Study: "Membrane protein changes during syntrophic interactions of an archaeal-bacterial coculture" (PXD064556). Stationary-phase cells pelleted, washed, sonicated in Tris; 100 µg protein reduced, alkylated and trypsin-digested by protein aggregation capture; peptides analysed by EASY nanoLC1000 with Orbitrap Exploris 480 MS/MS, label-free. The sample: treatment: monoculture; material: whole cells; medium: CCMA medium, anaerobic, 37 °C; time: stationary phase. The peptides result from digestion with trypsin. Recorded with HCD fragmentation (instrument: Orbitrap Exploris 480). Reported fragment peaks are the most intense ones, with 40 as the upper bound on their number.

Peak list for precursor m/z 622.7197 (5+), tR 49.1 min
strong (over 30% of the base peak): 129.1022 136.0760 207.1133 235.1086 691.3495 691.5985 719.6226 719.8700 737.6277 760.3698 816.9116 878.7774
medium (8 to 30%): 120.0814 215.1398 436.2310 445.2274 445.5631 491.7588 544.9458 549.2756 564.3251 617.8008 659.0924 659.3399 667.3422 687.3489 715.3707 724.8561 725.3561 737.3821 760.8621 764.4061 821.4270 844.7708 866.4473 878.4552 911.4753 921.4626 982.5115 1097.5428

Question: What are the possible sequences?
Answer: YAIETAMRNAEKVIADVHDAFAEKFNR (confidence 99%)

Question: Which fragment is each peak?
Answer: 436.2310 [y3] | 564.3251 [y4] | 764.4061 [y6] | 911.4753 [y7] | 982.5115 [y8] | 491.7588 [y8++] | 1097.5428 [y9] | 549.2756 [y9++] | 617.8008 [y10++] | 667.3422 [y11++] | 445.2274 [y11+++] | 724.8561 [y12++] | 760.3698 [y13++] | 816.9116 [y14++] | 544.9458 [y14+++] | 866.4473 [y15++] | 687.3489 [y18+++] | 844.7708 [y22+++] | 878.4552 [y23+++] | 921.4626 [y24+++] | 235.1086 [b2] | 207.1133 [a2] | 120.0814 [F immonium] | 136.0760 [Y immonium] | 445.5631 [y11+++ isotope] | 725.3561 [y12++ isotope]